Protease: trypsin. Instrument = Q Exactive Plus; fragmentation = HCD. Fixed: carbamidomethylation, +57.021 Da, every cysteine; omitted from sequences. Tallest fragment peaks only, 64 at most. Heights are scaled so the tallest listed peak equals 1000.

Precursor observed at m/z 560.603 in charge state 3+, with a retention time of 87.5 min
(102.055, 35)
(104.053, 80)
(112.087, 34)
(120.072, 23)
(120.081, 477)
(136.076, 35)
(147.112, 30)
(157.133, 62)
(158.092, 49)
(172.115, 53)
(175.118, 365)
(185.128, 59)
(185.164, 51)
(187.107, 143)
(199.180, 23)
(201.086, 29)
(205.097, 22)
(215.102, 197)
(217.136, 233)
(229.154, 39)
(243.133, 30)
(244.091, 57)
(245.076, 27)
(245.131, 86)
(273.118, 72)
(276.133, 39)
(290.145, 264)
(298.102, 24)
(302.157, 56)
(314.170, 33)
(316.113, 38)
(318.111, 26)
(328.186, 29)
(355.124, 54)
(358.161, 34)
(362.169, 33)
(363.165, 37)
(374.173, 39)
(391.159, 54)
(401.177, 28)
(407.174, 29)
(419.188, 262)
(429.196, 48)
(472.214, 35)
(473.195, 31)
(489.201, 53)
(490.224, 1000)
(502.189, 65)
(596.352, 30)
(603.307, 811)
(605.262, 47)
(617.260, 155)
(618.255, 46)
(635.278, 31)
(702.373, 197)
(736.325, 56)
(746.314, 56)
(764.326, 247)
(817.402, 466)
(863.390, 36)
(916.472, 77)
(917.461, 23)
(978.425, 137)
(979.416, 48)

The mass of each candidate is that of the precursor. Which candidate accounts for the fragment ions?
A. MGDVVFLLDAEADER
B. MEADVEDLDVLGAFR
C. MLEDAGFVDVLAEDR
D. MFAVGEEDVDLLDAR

Which one? C, MLEDAGFVDVLAEDR. Matches among the b and y ions: 3 for A, 1 for B, 16 for C and 6 for D.

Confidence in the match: 0.99
Fragment matches:
490.224	y4
603.307	y5
120.081	F immonium
817.402	y7
175.118	y1
290.145	y2
419.188	y3
764.326	b7
217.136	a2
215.102	VD internal
702.373	y6
617.260	b6
187.107	VD-CO internal
978.425	b9
245.131	b2
104.053	M immonium
916.472	y8
273.118	y2-NH3
157.133	LA-CO internal
185.128	LA internal
244.091	DAG internal
302.157	y5(2+)
746.314	b7-H2O
736.325	a7
391.159	DAGF internal
489.201	b4
158.092	y1-NH3
429.196	LEDA internal
374.173	b3
276.133	AGF internal
316.113	EDA internal
863.390	b8
102.055	E immonium
472.214	y4-H2O
358.161	LED internal
112.087	R-NH3 immonium
314.170	VDV internal
362.169	FVD internal
473.195	y4-NH3
243.133	LE internal
328.186	DVL internal
201.086	AE internal
401.177	y3-H2O
245.076	ED internal
298.102	EDA-H2O internal
205.097	GF internal